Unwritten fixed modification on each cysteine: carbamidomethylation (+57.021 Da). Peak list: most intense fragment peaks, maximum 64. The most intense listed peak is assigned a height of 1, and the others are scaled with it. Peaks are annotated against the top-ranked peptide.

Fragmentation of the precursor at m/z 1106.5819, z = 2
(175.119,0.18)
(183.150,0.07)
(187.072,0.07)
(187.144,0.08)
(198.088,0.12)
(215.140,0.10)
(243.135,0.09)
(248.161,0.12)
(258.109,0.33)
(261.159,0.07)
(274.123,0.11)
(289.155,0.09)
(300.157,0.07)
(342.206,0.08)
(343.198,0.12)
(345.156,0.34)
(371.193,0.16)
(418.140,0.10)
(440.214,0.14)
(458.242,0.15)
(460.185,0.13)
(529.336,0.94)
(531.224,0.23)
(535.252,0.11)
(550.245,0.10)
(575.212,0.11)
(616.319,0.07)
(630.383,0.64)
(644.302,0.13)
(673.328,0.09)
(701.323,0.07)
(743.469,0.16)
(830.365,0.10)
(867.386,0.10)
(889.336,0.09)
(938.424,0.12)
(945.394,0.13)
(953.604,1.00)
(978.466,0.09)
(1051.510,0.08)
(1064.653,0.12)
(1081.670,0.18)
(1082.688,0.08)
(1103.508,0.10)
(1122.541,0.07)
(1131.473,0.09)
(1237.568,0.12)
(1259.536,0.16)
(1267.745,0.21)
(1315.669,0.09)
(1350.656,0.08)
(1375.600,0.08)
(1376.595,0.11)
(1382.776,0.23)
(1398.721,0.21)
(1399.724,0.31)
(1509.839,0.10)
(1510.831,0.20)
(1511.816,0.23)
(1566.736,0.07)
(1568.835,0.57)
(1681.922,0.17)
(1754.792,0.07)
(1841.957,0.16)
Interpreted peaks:
248.161: y2
529.336: y5
630.383: y6
743.469: y7
953.604: y9
1081.670: y10
1267.745: y11
1382.776: y12
1511.816: y13
1568.835: y14
1681.922: y15
1841.957: y16
187.072: b2
258.109: b3
371.193: b4
531.224: b5
644.302: b6
701.323: b7
830.365: b8
945.394: b9
1131.473: b10
1259.536: b11
343.198: a4
187.144: int LT-28
215.140: int LT
274.123: int IC
300.157: int DAI
458.242: int AICL
460.185: int DAIC
Top candidate: ADAICLGEDWQPLLTPALTK - 0.90
Modified residues: only the fixed ones; Elemental formula: C99H158N24O31S; Explained intensity: 63%; Backbone bonds with an ion: 14 of 19; Residues the ladder does not order: A1-D2, P12-L13, P16-L18, T19-K20

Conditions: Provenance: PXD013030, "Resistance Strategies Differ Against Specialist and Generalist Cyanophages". Experimental condition: organism: Synechococcus; treatment: cyanophage infection. Digestion enzyme: trypsin. The instrument was Q Exactive, and the fragmentation method was HCD.